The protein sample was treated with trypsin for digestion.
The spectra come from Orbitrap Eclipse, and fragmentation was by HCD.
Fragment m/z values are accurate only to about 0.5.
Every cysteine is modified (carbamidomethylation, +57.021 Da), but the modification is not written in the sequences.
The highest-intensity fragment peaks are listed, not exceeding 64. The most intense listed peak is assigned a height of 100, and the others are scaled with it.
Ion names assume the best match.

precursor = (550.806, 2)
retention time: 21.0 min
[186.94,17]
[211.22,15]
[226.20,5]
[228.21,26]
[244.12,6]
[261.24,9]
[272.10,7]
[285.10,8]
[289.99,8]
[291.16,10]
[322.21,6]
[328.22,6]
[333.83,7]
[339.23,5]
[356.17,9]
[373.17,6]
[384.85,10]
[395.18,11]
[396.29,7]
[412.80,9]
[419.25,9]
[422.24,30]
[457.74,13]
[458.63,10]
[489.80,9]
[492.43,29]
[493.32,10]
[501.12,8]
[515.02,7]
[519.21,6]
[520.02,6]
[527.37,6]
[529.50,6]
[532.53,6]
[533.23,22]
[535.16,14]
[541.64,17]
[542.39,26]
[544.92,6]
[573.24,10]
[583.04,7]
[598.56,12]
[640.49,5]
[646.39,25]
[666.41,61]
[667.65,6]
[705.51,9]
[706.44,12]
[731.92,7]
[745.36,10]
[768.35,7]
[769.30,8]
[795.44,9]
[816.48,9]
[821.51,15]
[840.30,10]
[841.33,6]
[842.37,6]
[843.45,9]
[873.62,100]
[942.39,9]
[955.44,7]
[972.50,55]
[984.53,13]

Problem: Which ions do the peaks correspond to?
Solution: 291.16 y3 | 419.25 y4 | 532.53 y5 | 646.39 y6 | 745.36 y7 | 373.17 y7^2 | 816.48 y8 | 873.62 y9 | 228.21 b2 | 285.10 b3 | 356.17 b4 | 984.53 y10-17 | 211.22 b2-17 | 339.23 b4-17 | 328.22 a4

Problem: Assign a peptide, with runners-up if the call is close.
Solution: VQGAVNLQSGK
Assignment confidence: confident

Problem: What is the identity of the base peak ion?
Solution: It is y9 at m/z 873.62: the last 9 residues (GAVNLQSGK), charge 1+.

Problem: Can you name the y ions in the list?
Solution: y3, y4, y5, y6, y7, y8 and y9.

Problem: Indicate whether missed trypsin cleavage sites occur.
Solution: No, none.

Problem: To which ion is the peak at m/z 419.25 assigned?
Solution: That's y4 at m/z 419.25, in other words the last 4 residues (QSGK), charge 1+.